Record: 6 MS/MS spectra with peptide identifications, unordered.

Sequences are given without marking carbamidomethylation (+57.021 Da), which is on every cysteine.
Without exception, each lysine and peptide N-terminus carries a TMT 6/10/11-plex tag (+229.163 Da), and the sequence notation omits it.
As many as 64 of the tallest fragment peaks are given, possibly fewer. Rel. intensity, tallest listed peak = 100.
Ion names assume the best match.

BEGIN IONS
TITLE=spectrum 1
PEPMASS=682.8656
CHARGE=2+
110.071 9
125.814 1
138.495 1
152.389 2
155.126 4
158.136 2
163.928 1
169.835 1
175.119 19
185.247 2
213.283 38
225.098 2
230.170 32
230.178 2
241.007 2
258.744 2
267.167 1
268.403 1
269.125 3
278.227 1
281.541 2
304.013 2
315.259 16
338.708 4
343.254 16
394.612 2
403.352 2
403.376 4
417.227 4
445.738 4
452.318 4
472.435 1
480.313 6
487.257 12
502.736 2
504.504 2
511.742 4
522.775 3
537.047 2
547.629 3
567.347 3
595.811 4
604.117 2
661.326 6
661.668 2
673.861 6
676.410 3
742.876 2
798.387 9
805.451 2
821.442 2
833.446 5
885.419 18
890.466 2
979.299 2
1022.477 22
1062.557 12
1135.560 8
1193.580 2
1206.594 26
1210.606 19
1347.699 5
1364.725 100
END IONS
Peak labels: 175.119 -> y1, 661.326 -> y6, 798.387 -> y7, 885.419 -> y8, 1022.477 -> y9, 511.742 -> y9 2+, 343.254 -> b1, 480.313 -> b2, 567.347 -> b3, 833.446 -> b5, 417.227 -> b5 2+, 890.466 -> b6, 445.738 -> b6 2+, 1062.557 -> b8, 595.811 -> b9 2+, 502.736 -> y9-H2O 2+, 487.257 -> b7-H2O 2+, 522.775 -> b8-H2O 2+, 315.259 -> a1, 452.318 -> a2, 805.451 -> a5, 673.861 -> precursor-H2O 2+, 1364.725 -> precursor, 110.071 -> imm H, 230.170 -> intact tag
Plausible peptides: {"IHSHEGTAQR": 0.99}

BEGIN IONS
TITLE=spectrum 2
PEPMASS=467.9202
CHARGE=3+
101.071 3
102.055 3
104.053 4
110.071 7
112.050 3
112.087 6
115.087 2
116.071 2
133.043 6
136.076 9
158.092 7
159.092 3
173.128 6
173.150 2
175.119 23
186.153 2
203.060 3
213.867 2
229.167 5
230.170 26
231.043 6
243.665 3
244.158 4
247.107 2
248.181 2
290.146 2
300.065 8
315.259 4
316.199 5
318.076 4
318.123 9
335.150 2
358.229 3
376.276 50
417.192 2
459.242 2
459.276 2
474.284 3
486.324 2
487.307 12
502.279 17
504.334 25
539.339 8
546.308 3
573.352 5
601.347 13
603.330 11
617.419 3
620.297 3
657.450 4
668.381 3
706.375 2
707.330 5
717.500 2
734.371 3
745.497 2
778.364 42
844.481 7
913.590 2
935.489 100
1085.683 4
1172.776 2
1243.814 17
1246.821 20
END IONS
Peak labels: 376.276 -> y1, 539.339 -> y2, 668.381 -> y3, 358.229 -> b1, 459.276 -> b2, 546.308 -> b3, 603.330 -> b4, 734.371 -> b5, 706.375 -> a5, 101.071 -> imm Q, 102.055 -> imm E, 104.053 -> imm M, 136.076 -> imm Y, 230.170 -> intact tag
Plausible peptides: {"QTSGMEYK": 0.99}

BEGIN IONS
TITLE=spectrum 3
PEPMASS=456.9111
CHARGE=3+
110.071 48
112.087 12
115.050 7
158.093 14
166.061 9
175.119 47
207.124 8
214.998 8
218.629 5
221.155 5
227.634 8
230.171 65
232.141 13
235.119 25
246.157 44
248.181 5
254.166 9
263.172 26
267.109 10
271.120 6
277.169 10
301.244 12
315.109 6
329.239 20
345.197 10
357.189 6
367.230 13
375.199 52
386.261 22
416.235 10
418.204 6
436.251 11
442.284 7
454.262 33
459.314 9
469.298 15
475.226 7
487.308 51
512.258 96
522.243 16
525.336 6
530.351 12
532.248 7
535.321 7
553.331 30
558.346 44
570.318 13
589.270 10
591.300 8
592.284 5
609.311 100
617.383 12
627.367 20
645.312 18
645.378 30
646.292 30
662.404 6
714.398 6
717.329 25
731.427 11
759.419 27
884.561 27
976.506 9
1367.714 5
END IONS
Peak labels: 175.119 -> y1, 232.141 -> y2, 418.204 -> y4, 475.226 -> y5, 532.248 -> y6, 589.270 -> y7, 646.292 -> y8, 717.329 -> y9, 367.230 -> b1, 454.262 -> b2, 227.634 -> b2 2+, 553.331 -> b3, 277.169 -> b3 2+, 158.093 -> y1-NH3, 436.251 -> b2-H2O, 218.629 -> b2-H2O 2+, 535.321 -> b3-H2O, 525.336 -> a3, 110.071 -> imm H, 112.087 -> imm R-NH3, 230.171 -> intact tag
Plausible peptides: {"HSVVAGGGGGEGR": 0.99}

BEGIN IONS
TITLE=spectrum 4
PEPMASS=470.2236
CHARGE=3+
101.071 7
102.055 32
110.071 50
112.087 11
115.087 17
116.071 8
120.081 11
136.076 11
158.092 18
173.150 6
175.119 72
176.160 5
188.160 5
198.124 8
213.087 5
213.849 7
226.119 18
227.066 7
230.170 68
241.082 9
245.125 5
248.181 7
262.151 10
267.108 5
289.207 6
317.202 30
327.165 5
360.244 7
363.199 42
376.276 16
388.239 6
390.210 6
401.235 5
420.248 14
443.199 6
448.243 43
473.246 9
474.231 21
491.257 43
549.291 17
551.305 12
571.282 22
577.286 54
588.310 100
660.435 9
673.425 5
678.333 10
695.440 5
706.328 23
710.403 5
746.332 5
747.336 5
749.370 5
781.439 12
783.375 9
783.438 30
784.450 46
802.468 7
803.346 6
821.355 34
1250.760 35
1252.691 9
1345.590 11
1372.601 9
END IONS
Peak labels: 175.119 -> y1, 262.151 -> y2, 363.199 -> y3, 491.257 -> y4, 588.310 -> y5, 317.202 -> b1, 448.243 -> b2, 577.286 -> b3, 706.328 -> b4, 821.355 -> b5, 158.092 -> y1-NH3, 245.125 -> y2-NH3, 473.246 -> y4-H2O, 474.231 -> y4-NH3, 571.282 -> y5-NH3, 803.346 -> b5-H2O, 289.207 -> a1, 420.248 -> a2, 549.291 -> a3, 678.333 -> a4, 198.124 -> PQ-CO internal, 213.087 -> DP internal, 226.119 -> PQ internal, 327.165 -> PQT internal, 101.071 -> imm Q, 102.055 -> imm E, 112.087 -> imm R-NH3, 230.170 -> intact tag
Plausible peptides: {"SMEEDPQTSR": 0.99}

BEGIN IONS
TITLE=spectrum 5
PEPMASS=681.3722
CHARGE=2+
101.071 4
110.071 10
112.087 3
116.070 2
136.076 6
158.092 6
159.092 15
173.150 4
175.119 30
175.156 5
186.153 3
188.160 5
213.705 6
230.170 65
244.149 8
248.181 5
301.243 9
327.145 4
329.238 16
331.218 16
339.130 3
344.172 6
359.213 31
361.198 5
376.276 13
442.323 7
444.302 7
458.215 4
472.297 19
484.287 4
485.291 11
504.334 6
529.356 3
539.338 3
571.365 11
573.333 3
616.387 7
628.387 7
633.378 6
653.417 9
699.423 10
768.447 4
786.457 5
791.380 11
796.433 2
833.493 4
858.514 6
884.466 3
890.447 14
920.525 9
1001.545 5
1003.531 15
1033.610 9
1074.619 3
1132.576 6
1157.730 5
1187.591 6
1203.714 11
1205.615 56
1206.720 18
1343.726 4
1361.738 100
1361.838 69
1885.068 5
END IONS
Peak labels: 175.119 -> y1, 361.198 -> y2, 791.380 -> y7, 890.447 -> y8, 1003.531 -> y9, 359.213 -> b1, 472.297 -> b2, 571.365 -> b3, 628.387 -> b4, 699.423 -> b5, 786.457 -> b6, 1001.545 -> b8, 158.092 -> y1-NH3, 344.172 -> y2-NH3, 458.215 -> y3-NH3, 768.447 -> b6-H2O, 331.218 -> a1, 444.302 -> a2, 1361.738 -> precursor, 112.087 -> imm R-NH3, 159.092 -> imm W, 230.170 -> intact tag
Plausible peptides: {"EIVGASTNWR": 0.99}

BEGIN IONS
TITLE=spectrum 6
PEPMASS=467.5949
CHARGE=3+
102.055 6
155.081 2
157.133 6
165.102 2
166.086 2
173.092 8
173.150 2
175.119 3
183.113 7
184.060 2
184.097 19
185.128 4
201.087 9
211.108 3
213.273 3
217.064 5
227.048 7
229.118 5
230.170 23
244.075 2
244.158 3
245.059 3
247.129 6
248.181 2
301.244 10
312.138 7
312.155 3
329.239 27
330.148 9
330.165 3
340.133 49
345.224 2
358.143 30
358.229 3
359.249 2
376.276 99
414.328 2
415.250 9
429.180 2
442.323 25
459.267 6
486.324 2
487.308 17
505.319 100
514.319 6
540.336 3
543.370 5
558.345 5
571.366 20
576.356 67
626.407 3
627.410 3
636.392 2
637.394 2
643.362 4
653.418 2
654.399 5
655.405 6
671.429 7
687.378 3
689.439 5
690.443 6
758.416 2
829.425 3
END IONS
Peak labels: 175.119 -> y1, 345.224 -> y3, 459.267 -> y4, 687.378 -> y6, 758.416 -> y7, 358.229 -> b1, 415.250 -> b2, 514.319 -> b3, 643.362 -> b4, 829.425 -> b6, 486.324 -> a3, 102.055 -> imm E, 230.170 -> intact tag
Plausible peptides: {"QGVEADINGLR": 0.90}

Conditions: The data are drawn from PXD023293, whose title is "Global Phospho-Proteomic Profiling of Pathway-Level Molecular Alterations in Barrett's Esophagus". Origin (species): Homo sapiens. Cleavage enzyme: trypsin. The mass spectrometer was Q Exactive HF-X. Where isotope peaks gave a fragment's charge, it was converted to its singly charged m/z.